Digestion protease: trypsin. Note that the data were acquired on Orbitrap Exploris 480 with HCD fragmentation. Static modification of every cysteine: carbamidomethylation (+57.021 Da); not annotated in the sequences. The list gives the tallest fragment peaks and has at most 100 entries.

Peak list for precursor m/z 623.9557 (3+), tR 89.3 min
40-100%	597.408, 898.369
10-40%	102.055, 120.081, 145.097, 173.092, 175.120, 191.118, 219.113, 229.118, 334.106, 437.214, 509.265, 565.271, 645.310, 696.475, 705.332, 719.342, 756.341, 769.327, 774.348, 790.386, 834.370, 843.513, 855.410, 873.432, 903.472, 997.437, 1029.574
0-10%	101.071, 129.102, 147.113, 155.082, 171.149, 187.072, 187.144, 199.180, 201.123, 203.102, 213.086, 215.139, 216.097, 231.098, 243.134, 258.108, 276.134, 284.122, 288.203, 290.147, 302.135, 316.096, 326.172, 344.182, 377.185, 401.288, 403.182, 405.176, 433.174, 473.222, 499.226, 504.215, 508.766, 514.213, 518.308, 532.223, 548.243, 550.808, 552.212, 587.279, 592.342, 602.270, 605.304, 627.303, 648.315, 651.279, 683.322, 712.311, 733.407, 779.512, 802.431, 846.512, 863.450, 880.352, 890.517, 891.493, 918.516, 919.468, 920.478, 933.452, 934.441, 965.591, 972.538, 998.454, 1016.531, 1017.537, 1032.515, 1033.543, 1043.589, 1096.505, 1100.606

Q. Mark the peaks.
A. 175.120 is y1+ | 290.147 is y2+ | 437.214 is y3+ | 219.113 is y3++ | 565.271 is y4+ | 712.311 is y5+ | 769.327 is y6+ | 898.369 is y7+ | 997.437 is y8+ | 499.226 is y8++ | 1096.505 is y9+ | 173.092 is b2+ | 302.135 is b3+ | 403.182 is b4+ | 532.223 is b5+ | 645.310 is b6+ | 774.348 is b7+ | 873.432 is b8+ | 548.243 is y4-NH3+ | 648.315 is y5-CH4SO+ | 705.332 is y6-CH4SO+ | 834.370 is y7-CH4SO+ | 880.352 is y7-H2O+ | 1032.515 is y9-CH4SO+ | 155.082 is b2-H2O+ | 284.122 is b3-H2O+ | 514.213 is b5-H2O+ | 627.303 is b6-H2O+ | 756.341 is b7-H2O+ | 855.410 is b8-H2O+ | 145.097 is a2+ | 316.096 is int EGM(ox)-H2O | 326.172 is int TEL-H2O | 334.106 is int EGM(ox) | 344.182 is int TEL | 433.174 is int VEGM(ox) | 473.222 is int ETEL | 101.071 is immonium Q | 102.055 is immonium E | 120.081 is immonium F

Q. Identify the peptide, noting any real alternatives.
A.
  TAETELEVVEGM(ox)QFDR, firm
Likely co-fragmented peptide: FAGEM(ox)VPVIIR [z=2] - 276.134 is b3+ | 288.203 is y2+ | 401.288 is y3+ | 405.176 is b4+ | 552.212 is b5+ | 597.408 is y5+ | 651.279 is b6+ | 696.475 is y6+ | 843.513 is y7+ | 1029.574 is y9+ | 1100.606 is y10+